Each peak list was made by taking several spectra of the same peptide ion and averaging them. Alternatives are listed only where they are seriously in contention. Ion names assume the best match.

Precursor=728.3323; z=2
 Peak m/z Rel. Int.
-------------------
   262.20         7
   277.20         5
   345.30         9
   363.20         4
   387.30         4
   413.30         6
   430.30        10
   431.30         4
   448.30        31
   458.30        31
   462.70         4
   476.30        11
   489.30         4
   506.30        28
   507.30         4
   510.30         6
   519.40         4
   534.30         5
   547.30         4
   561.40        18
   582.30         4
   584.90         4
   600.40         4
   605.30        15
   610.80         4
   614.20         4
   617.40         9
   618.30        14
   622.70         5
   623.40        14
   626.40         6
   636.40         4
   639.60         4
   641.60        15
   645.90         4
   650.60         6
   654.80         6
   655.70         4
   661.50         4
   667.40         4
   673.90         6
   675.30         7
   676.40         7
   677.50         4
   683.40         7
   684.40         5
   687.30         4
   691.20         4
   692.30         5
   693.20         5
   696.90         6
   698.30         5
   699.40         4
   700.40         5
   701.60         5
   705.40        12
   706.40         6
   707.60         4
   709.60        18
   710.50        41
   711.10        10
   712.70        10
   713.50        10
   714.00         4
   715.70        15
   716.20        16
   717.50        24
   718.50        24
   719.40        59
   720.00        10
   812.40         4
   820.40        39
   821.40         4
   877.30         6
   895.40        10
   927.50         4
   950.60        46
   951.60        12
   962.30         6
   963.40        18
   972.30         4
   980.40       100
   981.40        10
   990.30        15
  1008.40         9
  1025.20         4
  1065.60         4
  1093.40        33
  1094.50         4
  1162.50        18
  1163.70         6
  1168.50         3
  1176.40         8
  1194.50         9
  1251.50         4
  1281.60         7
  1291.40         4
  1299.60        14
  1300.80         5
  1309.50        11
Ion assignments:
y3: 448.30
y4: 561.40
y7: 820.40
y8: 980.40
y9: 1093.40
y11: 1251.50
b4: 363.20
b5: 476.30
b6: 636.40
b9: 895.40
b10: 1008.40
b12: 1309.50
y3-H2O: 430.30
y8-NH3: 963.40
y11-H2O^2+: 617.40
b4-H2O: 345.30
b5-H2O: 458.30
b6-H2O: 618.30
b7-H2O: 705.40
b9-H2O: 877.30
b10-H2O: 990.30
y10 or b11: 1194.50
p-H2O^2+: 719.40
b7-H2O M+1: 706.40
y7 M+1: 821.40
y8 M+1: 981.40
y9 M+1: 1094.50
Leading candidate: FGGTIC[+57.0215]SGDIWDK - 99%
Modifications: carbamidomethylation on C6
Calculated mass: 1454.6500 Da
Intensity explained: 45%
Stretches of unproven order: F1-G2, G3-T4, S7-D9, W11-D12

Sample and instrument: Biological source: Rattus norvegicus. Frag. method: CID. Low-resolution MS/MS; allow 0.5 m/z on fragment masses.